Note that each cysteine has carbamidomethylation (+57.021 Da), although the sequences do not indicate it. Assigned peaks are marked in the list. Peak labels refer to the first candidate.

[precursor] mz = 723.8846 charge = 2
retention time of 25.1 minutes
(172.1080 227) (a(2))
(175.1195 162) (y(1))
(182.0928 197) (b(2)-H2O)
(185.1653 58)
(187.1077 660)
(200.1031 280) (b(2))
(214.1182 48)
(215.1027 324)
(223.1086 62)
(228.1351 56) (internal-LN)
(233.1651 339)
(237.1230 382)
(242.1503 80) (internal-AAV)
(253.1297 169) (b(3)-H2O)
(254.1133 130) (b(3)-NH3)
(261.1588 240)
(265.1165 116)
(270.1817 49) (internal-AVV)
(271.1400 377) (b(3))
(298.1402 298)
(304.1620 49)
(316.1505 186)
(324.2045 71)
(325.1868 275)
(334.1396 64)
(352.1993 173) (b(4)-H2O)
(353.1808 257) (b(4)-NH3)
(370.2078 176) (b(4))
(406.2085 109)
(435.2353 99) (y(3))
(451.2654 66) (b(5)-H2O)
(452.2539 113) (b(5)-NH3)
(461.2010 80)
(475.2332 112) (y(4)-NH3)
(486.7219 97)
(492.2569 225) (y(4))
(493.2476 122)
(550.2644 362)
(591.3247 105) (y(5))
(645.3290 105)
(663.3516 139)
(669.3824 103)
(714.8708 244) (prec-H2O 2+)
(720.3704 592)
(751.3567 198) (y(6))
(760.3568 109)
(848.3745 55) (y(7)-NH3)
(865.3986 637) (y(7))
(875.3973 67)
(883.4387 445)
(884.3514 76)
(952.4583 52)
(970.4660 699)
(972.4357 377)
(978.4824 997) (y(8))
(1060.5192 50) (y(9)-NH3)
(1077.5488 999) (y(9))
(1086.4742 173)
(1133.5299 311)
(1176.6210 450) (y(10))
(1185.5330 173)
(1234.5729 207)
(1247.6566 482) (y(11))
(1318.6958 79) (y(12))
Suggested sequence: QAAVVLNCVGPYR
P(correct): 90%
Other candidates: none found
PTMs: only the fixed ones
Error: +6.7 ppm
Intensity explained: 49%
Backbone bonds with an ion: 11 of 12
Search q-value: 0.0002
Measured neutral mass: 1445.755 Da
Apparently also in the isolation window: DVTYSYGLGSCVK, charge 2, m/z 724.84; its peaks: b(2) 215.1027, b(3) 316.1505, y(4) 493.2476, y(5) 550.2644, y(6) 663.3516, y(7) 720.3704, y(8) 883.4387, y(9) 970.4660, y(10) 1133.5299, y(11) 1234.5729

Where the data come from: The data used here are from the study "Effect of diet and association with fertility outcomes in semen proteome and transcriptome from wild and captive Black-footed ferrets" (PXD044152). Taxonomy: Mustela nigripes. Sample details: material: semen (pooled by diet group); method: C18 nanoLC 60 min, Orbitrap Exploris 480, data-dependent acquisition. Proteins were cut into peptides with trypsin.